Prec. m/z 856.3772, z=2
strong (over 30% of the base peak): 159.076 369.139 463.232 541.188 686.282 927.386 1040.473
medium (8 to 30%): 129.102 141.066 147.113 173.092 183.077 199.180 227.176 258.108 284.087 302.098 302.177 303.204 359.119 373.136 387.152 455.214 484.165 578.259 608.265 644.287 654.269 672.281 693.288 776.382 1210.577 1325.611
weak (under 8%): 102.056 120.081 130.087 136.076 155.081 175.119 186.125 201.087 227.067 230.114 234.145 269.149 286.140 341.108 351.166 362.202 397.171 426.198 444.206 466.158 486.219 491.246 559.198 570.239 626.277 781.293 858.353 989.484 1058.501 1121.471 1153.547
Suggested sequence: EAE[+57.0215]DGIIAYDDC[+57.0215]GVK (prob. 65%) / E[+57.0215]AEDGIIAYDDC[+57.0215]GVK (prob. 5%)
The fragments leave the site open.
Neutral mass: 1710.740 Da
Peaks accounted for for the first candidate: y(8) = 927.39, y(9) = 1040.47, b(3)-H2O = 369.14, b(5)-H2O = 541.19, y(4) = 463.23, internal-II-CO = 199.18, y(5) = 578.26, y(6) = 693.29, b(4)-H2O = 484.17, internal-II = 227.18, internal-E[+57.0215]D = 302.10, internal-E[+57.0215]DG = 359.12, y(12) = 1325.61, internal-E[+57.0215]D-H2O = 284.09, y(11) = 1210.58, y(3) = 303.20, b(3) = 387.15, a(2) = 173.09, y(1)-H2O = 129.10, internal-AE[+57.0215]D = 373.14, b(6)-H2O = 654.27, y(1) = 147.11, b(6) = 672.28, internal-AE[+57.0215] = 258.11, b(2)-H2O = 183.08, a(6) = 644.29, immonium Y = 136.08, b(5) = 559.20, y(10) = 1153.55, internal-E[+57.0215]DG-H2O = 341.11, b(2) = 201.09, y(1)-NH3 = 130.09, internal-DGI = 286.14, internal-AE[+57.0215]-CO = 230.11, a(1) = 102.06

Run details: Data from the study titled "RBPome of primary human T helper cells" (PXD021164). The sample under study is from Homo sapiens. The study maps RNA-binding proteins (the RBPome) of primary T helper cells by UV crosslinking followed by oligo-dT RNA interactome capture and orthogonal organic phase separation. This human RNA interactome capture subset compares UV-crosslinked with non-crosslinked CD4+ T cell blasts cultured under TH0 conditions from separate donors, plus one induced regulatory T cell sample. Recorded for this sample: material: CD4+ T helper cells (TH0 culture); treatment: UV crosslinking; extract: oligo-dT RNA interactome capture eluate, RNase treated. Proteolysis was carried out with trypsin. Acquired on Q Exactive HF with HCD.